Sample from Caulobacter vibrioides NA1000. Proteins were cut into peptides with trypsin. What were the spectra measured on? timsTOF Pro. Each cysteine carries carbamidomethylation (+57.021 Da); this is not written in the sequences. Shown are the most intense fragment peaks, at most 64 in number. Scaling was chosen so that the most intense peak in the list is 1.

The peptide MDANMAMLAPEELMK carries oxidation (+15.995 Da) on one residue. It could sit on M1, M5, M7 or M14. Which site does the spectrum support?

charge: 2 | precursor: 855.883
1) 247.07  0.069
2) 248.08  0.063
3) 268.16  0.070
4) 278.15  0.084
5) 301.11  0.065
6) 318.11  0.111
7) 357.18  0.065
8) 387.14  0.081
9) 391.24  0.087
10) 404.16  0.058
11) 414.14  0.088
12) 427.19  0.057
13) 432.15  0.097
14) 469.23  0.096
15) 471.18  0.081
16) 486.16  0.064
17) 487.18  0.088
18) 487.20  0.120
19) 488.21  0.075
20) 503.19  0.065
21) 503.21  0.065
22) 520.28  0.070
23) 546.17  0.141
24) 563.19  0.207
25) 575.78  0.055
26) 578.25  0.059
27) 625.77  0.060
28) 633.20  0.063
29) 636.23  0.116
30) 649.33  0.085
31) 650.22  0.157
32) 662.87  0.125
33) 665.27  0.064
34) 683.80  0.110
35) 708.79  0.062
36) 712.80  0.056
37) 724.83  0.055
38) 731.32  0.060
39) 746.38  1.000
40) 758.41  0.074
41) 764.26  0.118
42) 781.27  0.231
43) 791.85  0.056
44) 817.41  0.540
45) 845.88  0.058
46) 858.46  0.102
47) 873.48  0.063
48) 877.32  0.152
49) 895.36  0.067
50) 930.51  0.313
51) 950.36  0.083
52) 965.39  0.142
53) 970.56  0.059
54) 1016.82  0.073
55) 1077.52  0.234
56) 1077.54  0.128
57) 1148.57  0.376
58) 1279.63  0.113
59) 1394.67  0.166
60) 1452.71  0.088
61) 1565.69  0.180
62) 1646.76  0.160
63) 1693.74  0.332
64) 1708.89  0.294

Ion evidence (b5 at 563.19, y9 at 1077.52 and y10 at 1148.57) fits M7, not M5. Evidence: b5 at 563.19, y9 at 1077.52 and y10 at 1148.57. Fits M7. Does not fit M1. A modification at M7 accounts for y6 at 746.38, y7 at 817.41 and y8 at 930.51, whereas one at M14 does not. It is on M7, making the peptide MDANMAM(ox)LAPEELMK.

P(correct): 99%
Explained peaks: 278.15 is y2 | 301.11 is internal DAN | 318.11 is b3 | 391.24 is y3 | 404.16 is a4 | 414.14 is b4-H2O | 432.15 is b4 | 520.28 is y4 | 546.17 is b5-NH3 | 563.19 is b5 | 649.33 is y5 | 746.38 is y6 | 781.27 is b7 | 817.41 is y7 | 877.32 is b8-NH3 | 930.51 is y8 | 965.39 is b9 | 1077.52 is y9 | 1148.57 is y10 | 1279.63 is y11